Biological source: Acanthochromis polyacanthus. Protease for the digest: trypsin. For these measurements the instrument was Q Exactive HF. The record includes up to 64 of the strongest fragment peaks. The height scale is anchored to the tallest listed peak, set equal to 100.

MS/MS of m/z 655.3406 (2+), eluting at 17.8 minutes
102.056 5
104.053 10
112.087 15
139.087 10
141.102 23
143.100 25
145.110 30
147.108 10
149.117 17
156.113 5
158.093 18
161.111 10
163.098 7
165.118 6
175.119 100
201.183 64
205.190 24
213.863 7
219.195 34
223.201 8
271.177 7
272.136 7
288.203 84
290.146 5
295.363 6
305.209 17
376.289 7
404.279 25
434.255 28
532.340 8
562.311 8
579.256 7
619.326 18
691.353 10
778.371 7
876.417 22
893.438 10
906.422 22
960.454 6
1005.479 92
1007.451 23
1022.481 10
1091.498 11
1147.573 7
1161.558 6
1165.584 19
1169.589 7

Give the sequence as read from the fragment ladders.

The neutral mass is 1308.667 Da for the 2+ precursor at m/z 655.3406.

From a start of water plus a proton (19.018), the y ions read from the C-terminal end:
y1 175.119: +156.101 = R
y2 288.203: +113.084 = L/I
y(n) 619.326: +331.123 = a gap of unknown composition
y(n) 876.417: +257.091 = maybe E + Q; order not shown
From the final y ion to the full peptide (MH+): 433.26 = E with the terminal +304.21

With a proton (1.007) as the starting point, the b ladder from the N-terminus reads:
b1 434.255: +433.248 = E with the terminal +304.21
b2 562.311: +128.056 = Q
b3 691.353: +129.042 = E
b5 893.438: +202.085 = maybe A + M, or C + V, or T + T; order not shown
b6 1022.481: +129.043 = E
The whole peptide (MH+ - H2O) lies 269.18 above the last b ion, matching maybe L/I + R; order not shown

Reading, N- to C-terminus: [iTRAQ8plex]-EQE(202.085 Da)ELR (unresolved stretches are given as masses). I and L are not distinguished.

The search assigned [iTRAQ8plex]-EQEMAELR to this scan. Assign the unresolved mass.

The gap of 202.085 is MA, calculated 202.078.
Calculated mass 1308.665 Da; observed 1308.667 Da.

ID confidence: very high, 99%
Annotation: 102.06 imm E, 104.05 imm M, 112.09 imm R-NH3, 158.09 y1-NH3, 175.12 y1, 271.18 y2-NH3, 288.20 y2, 434.26 b1, 562.31 b2, 619.33 y5, 691.35 b3, 876.42 y7, 893.44 b5, 1022.48 b6